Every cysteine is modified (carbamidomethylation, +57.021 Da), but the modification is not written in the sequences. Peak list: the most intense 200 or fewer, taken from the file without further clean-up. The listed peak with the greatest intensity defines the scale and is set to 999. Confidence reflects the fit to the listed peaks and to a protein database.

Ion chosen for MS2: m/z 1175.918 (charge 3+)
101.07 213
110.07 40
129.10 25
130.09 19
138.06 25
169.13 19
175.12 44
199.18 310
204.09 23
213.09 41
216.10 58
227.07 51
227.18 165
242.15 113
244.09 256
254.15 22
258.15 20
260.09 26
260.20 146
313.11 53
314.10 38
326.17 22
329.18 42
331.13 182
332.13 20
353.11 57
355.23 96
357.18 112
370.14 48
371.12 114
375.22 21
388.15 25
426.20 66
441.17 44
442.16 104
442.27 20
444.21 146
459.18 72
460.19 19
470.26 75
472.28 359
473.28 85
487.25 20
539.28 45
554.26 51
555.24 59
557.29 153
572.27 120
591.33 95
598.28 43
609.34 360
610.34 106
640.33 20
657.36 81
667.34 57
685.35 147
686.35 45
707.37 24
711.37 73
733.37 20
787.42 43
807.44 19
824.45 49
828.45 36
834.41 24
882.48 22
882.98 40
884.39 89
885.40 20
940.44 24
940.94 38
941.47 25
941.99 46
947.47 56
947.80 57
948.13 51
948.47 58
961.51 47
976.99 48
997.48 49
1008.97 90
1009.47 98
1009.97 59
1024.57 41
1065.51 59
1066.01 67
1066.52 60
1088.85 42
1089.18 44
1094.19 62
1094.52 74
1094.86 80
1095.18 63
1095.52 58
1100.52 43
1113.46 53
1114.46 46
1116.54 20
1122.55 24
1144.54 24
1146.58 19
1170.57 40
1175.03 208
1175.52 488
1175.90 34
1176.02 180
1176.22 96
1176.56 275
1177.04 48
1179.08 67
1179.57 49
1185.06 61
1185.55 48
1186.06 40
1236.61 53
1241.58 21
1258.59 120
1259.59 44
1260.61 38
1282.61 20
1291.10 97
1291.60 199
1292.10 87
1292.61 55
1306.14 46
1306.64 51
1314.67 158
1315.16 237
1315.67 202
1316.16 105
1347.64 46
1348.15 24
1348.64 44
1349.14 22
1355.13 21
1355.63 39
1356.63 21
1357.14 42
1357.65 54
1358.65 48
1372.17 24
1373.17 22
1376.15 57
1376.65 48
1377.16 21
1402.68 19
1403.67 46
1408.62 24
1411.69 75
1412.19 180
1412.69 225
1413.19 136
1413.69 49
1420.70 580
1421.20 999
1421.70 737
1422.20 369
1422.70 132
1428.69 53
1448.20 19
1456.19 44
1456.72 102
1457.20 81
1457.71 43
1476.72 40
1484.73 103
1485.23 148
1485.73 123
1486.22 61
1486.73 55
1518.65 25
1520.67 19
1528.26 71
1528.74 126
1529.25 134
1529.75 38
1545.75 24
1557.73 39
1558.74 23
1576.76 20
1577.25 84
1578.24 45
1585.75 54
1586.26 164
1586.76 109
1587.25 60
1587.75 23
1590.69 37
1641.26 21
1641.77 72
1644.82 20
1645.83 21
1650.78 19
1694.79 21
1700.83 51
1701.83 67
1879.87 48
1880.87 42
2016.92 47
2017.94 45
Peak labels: 260.20 y2 +IK, 375.22 y3 +D, 472.28 y4 +P, 609.34 y5 +H, 884.39 y7 +CD, 997.48 y8 +I, 1144.54 y9 +F, 1258.59 y10 +N, 1428.69 y12 +AV, 1557.73 y13 +E, 1694.79 y14 +H, 1879.87 y16 +GQ, 940.44 y16++, 2016.92 y17 +H, 1008.97 y17++, 1065.51 y18++ +I, 1179.08 y20++ +NI, 1314.67 y23++ +GTL, 1372.17 y24++ +D, 1420.70 y25++ +P, 1456.19 y26++ +A, 1484.73 y27++ +G, 1528.26 y28++ +S, 1585.75 y29++ +D, 227.18 b2 +LL, 355.23 b3 +Q, 470.26 b4 +D, 557.29 b5 +S, 685.35 b7 +GA, 1282.61 b13, 129.10 y1-H2O, 130.09 y1-NH3, 591.33 y5-H2O, 1411.69 y12-NH3, 1170.57 y20-NH3++, 1306.14 y23-NH3++, 1412.19 y25-NH3++, 1576.76 y29-H2O++, 1577.25 y29-NH3++, 1641.26 y30-NH3++, 539.28 b5-H2O, 667.34 b7-H2O, 199.18 a2, 442.27 a4, 657.36 a7, 213.09 int. PD, 216.10 int. SGA, 242.15 int. LQ, 244.09 int. QD, 260.09 int. DSG, 313.11 int. QDS-H2O, 326.17 int. PDI, 329.18 int. TLN, 331.13 int. QDS, 357.18 int. LQD, 388.15 int. QDSG, 444.21 int. LQDS, 598.28 int. PDGTLN, 101.07 imm Q, 110.07 imm H, 332.13 int. QDS isotope, 473.28 y4 isotope, 610.34 y5 isotope, 686.35 b7 isotope, 885.40 y7 isotope, 940.94 y16++ isotope, 1009.47 y17++ isotope, 1009.97 y17++ 2nd isotope, 1066.01 y18++ isotope, 1066.52 y18++ 2nd isotope, 1179.57 y20++ isotope, 1259.59 y10 isotope, 1306.64 y23-NH3++ isotope, 1412.69 y25-NH3++ isotope, 1413.19 y25-NH3++ 2nd isotope, 1413.69 y25-NH3++ 3rd isotope, 1421.20 y25++ isotope, 1421.70 y25++ 2nd isotope, 1422.20 y25++ 3rd isotope, 1485.23 y27++ isotope, 1485.73 y27++ 2nd isotope, 1486.22 y27++ 3rd isotope, 1558.74 y13 isotope, 1586.26 y29++ isotope, 1586.76 y29++ 2nd isotope, 1587.25 y29++ 3rd isotope, 1641.77 y30-NH3++ isotope, 1880.87 y16 isotope, 2017.94 y17 isotope
Putative IDs: {"LLQDSGAPDGTLNIIHGQHEAVNFICDHPDIK as its M+1 isotope": 0.90}
Molecular formula: C153H238N44O50S
Calculated mass: 3523.7154 Da
Explained intensity: 60%
Bond coverage: 24 of 31
Taxon: Homo sapiens
Order not shown by the fragments: G10-L12, G17-Q18, A21-V22, C26-D27, I31-K32

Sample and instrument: This one is from Homo sapiens. Recorded for this sample: material: bladder tissue; method: LC-MS/MS, Q Exactive HF. The sample was digested using trypsin. Dissociation method: HCD.